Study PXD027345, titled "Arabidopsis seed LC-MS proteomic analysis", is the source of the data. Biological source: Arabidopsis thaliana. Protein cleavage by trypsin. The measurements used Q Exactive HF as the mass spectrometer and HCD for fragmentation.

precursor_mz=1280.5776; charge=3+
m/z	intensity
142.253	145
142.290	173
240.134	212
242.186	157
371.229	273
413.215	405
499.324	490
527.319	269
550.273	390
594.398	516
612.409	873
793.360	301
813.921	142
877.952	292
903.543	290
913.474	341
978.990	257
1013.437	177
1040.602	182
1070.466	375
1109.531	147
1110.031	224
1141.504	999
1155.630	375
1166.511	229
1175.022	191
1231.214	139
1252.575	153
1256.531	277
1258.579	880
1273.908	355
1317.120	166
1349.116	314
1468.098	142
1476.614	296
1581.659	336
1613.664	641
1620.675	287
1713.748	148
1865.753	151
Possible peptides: {"IKEKLPGHHDQSGQAQAM[Oxidation]GGM[Oxidation]GSGYDGGGYGGEHHEK": "very likely"}
Mods: oxidation on M18 and oxidation on M21; Formula: C159H239N51O57S2; Theoretical neutral mass: 3838.6812 Da; Matched intensity: 44%; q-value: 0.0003; Observed mass: 3838.711 Da; Order not shown by the fragments: I1-K2, P6-H8, Q11-A15, M18-G27, G29-Y30, G31-E33, H35-K37
Annotation:
- 612.409: b5
- 594.398: b5-H2O
- 499.324: b4
- 413.215: y3
- 550.273: y4
- 1070.466: y10
- 1155.630: b10
- 913.474: b17++
- 793.360: y7
- 877.952: b16++
- 903.543: b8
- 371.229: b3
- 1040.602: b9
- 1013.437: y9
- 242.186: b2
- 813.921: b15++